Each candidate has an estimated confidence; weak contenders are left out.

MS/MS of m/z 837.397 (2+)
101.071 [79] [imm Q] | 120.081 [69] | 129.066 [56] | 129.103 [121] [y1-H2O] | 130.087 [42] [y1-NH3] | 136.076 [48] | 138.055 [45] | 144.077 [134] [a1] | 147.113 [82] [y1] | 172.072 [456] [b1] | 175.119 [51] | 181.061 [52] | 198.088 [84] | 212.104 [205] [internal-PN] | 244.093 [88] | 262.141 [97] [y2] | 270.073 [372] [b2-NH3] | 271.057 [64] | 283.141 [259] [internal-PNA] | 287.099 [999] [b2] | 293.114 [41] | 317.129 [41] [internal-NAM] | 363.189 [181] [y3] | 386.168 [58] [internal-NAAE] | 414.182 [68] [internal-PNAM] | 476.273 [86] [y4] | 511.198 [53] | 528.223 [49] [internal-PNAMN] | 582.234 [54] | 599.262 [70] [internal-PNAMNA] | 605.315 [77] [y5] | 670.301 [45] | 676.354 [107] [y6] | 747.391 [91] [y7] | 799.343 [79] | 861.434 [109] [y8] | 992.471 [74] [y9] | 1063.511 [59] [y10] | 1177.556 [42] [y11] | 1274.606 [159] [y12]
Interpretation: [Carbamyl]-QDLPNAMNAAEITDK - very strong, 99%
Modified residues: carbamylation on the N-terminus | Monoisotopic mass: 1672.7726 Da | Bonds covered: 14 of 14

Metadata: Sample species: Homo sapiens. Sample conditions: clinical group: histologically normal; time: adult; material: monocytes; extract: basic reversed-phase peptide fractionation; method: basic reversed-phase fractionation, LTQ Orbitrap Velos; fraction: 21. Peptides were produced with trypsin as the protease. How were the ions fragmented? By HCD.